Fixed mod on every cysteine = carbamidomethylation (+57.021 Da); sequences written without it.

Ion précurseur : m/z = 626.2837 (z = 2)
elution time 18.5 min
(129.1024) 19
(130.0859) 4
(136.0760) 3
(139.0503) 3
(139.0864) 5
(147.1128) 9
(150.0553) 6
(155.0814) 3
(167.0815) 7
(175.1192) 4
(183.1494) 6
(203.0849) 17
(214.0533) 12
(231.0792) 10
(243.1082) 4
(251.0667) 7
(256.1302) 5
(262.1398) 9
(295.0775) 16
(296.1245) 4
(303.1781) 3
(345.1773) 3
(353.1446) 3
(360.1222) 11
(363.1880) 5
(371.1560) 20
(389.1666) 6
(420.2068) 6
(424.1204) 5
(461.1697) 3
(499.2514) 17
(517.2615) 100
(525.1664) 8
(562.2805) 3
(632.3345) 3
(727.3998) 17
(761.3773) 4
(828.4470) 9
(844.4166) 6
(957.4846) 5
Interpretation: M(ox)M(ox)ETPIPGTDK
Confidence in the match: 0.99
Modified residues: oxidation on M1 and oxidation on M2
Chemical formula: C51H86N12O20S2
Monoisotopic mass: 1250.5523 Da
Explained intensity: 73%
Cleavages seen: 8 of 10
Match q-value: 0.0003
Protein match: SAP domain-containing protein (PHATRDRAFT_43037, B7FQE7)
Position in protein: 65-75
Organism: Phaeodactylum tricornutum
Observed mass: 1250.553 Da
Stretches of unproven order: P5-I6
Peaks accounted for: 147.11 -> y1, 262.14 -> y2, 363.19 -> y3, 420.21 -> y4, 517.26 -> y5, 727.40 -> y7, 828.45 -> y8, 957.48 -> y9, 295.08 -> b2, 424.12 -> b3, 525.17 -> b4, 129.10 -> y1-H2O, 130.09 -> y1-NH3, 345.18 -> y3-H2O, 499.25 -> y5-H2O, 231.08 -> b2-CH4SO, 360.12 -> b3-CH4SO, 461.17 -> b4-CH4SO, 155.08 -> internal PG, 256.13 -> internal PGT, 371.16 -> internal PGTD

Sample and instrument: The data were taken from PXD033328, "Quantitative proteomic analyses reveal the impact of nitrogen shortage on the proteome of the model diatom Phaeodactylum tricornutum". Species: Phaeodactylum tricornutum. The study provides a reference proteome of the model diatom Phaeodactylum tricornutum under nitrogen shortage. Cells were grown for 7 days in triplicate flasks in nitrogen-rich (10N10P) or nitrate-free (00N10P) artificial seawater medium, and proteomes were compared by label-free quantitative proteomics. Recorded for this sample: strain: Pt1 CCMP2561; material: cells; time: 7 days. Cleavage enzyme: trypsin. Recorded with HCD fragmentation (instrument: Q Exactive HF).